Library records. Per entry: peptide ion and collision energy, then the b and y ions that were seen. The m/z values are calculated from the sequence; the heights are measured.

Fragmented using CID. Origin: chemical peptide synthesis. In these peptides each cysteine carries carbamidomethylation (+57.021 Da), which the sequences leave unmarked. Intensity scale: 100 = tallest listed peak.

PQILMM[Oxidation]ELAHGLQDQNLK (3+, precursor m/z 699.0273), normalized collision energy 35
226.119 14 b(2)
339.203 9 b(3)
373.196 1 y(6)(2+)
374.240 3 y(3)
452.287 5 b(4)
458.248 2 y(8)(2+)
502.298 10 y(4)
526.778 14 y(9)(2+)
562.296 9 y(10)(2+)
583.327 3 b(5)
590.796 13 b(10)(2+)
617.325 10 y(5)
618.838 13 y(11)(2+)
675.849 8 b(12)(2+)
683.360 8 y(12)(2+)
730.363 3 b(6)
739.878 6 b(13)(2+)
745.384 8 y(6)
756.877 2 y(13)(2+)
797.392 23 b(14)(2+)
822.398 20 y(14)(2+)
858.468 8 y(7)
859.405 7 b(7)
861.421 6 b(15)(2+)
878.940 42 y(15)(2+)
915.489 19 y(8)
918.443 11 b(16)(2+)
935.482 100 y(16)(2+)
972.489 3 b(8)
974.985 5 b(17)(2+)
999.511 13 y(17)(2+)
1043.526 4 b(9)
1052.548 5 y(9)
1123.585 3 y(10)
1180.585 1 b(10)
1237.607 2 b(11)
1478.749 1 b(13)
1643.788 1 y(14)

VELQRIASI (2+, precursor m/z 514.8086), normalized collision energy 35
219.134 47 y(2)
229.118 39 b(2)
280.182 1 y(5)(2+)
290.171 10 y(3)
342.202 12 b(3)
344.211 3 y(6)(2+)
370.227 3 b(6)(2+)
400.753 36 y(7)(2+)
403.255 7 y(4)
405.745 12 b(7)(2+)
449.261 59 b(8)(2+)
465.274 3 y(8)(2+)
470.261 11 b(4)
559.356 18 y(5)
626.362 11 b(5)
687.415 22 y(6)
739.446 35 b(6)
800.499 74 y(7)
810.483 100 b(7)
897.515 20 b(8)
929.541 4 y(8)

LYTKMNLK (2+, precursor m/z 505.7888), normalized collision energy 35
147.113 1 y(1)
253.144 1 y(4)(2+)
260.197 3 y(2)
277.155 15 b(2)
317.191 1 y(5)(2+)
319.173 1 b(5)(2+)
367.715 20 y(6)(2+)
374.240 4 y(3)
376.194 1 b(6)(2+)
378.202 6 b(3)
432.736 1 b(7)(2+)
449.247 31 y(7)(2+)
633.375 16 y(5)
637.338 1 b(5)
734.423 100 y(6)
751.381 3 b(6)
864.465 10 b(7)
897.486 6 y(7)

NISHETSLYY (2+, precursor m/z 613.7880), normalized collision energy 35
182.081 10 y(1)
228.134 2 b(2)
315.166 1 b(3)
341.661 1 b(6)(2+)
345.145 47 y(2)
385.177 1 b(7)(2+)
441.719 5 b(8)(2+)
452.225 1 b(4)
456.709 1 y(7)(2+)
458.229 5 y(3)
500.225 12 y(8)(2+)
523.251 100 b(9)(2+)
545.261 3 y(4)
556.767 1 y(9)(2+)
581.268 8 b(5)
646.308 1 y(5)
682.315 6 b(6)
769.348 6 b(7)
775.351 1 y(6)
882.432 73 b(8)
912.410 1 y(7)
999.442 10 y(8)
1045.495 63 b(9)